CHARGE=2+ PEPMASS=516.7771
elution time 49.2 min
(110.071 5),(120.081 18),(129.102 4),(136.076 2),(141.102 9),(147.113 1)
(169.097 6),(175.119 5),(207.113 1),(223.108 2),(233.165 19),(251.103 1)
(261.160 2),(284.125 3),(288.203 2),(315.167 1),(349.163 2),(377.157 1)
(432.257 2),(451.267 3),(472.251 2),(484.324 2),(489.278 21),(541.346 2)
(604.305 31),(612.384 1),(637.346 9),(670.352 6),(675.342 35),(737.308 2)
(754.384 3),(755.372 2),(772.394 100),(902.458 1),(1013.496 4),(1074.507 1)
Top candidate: FIPADGGISR (prob. 99%)
Mods: none | Chemical formula: C46H73N13O14 | Calculated mass: 1031.5400 Da | Precursor mass error: -0.3 ppm | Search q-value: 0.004 | Observed mass: 1031.540 Da | Stretches of unproven order: F1-I2, G7-S9
Peak annotations: 120.08 is imm F, 141.10 is int PA-CO, 169.10 is int PA, 175.12 is y1+, 233.17 is a2+, 261.16 is b2+, 284.13 is int PAD, 315.17 is int GGIS, 432.26 is y4+, 472.25 is y5-NH3+, 489.28 is y5+, 604.31 is y6+, 675.34 is y7+, 754.38 is y8-H2O+, 755.37 is y8-NH3+, 772.39 is y8+

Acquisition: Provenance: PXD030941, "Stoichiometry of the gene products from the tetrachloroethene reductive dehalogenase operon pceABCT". Digested with trypsin. Spectra from Orbitrap Exploris 480.